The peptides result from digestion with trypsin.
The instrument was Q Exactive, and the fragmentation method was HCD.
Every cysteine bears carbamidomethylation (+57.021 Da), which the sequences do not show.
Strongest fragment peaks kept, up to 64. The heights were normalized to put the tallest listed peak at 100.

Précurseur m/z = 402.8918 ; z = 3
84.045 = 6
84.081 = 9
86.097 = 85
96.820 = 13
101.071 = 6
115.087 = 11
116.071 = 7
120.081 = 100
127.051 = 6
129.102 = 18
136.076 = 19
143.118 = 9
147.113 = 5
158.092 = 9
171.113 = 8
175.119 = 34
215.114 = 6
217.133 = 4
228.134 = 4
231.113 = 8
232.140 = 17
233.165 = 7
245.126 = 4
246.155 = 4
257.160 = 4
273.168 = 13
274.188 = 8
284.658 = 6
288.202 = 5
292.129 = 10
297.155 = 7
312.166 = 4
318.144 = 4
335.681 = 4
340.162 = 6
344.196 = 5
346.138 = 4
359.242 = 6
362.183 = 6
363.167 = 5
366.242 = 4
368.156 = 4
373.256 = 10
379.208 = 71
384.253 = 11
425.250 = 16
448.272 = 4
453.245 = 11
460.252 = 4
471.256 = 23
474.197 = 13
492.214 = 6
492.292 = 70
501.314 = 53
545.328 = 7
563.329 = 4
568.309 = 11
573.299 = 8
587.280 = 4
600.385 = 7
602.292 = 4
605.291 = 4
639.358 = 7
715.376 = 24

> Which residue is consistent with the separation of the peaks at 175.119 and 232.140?
Peak-to-peak difference 57.021; matches glycine (G), residue mass 57.021.

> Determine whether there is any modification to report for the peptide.
No modifications to list.

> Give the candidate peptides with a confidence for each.
LKGGDPFLFGR (prob. 98%)

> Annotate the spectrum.
84.081: Imm-K-17
86.097: Imm-L/I
120.081: Imm-F
158.092: y1-17
175.119: y1
215.114: y2-17
217.133: internal PF-28
232.140: y2
245.126: internal PF
284.658: b6^2
362.183: y3-17
379.208: y3
453.245: b5-18
471.256: b5
492.292: y4
568.309: b6
639.358: y5
715.376: b7

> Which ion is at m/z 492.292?
At m/z 492.292: y4, corresponding to the last 4 residues (LFGR), charge 1+.

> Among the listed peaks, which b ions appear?
b5, b6 and b7.

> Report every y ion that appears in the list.
y1, y2, y3, y4 and y5.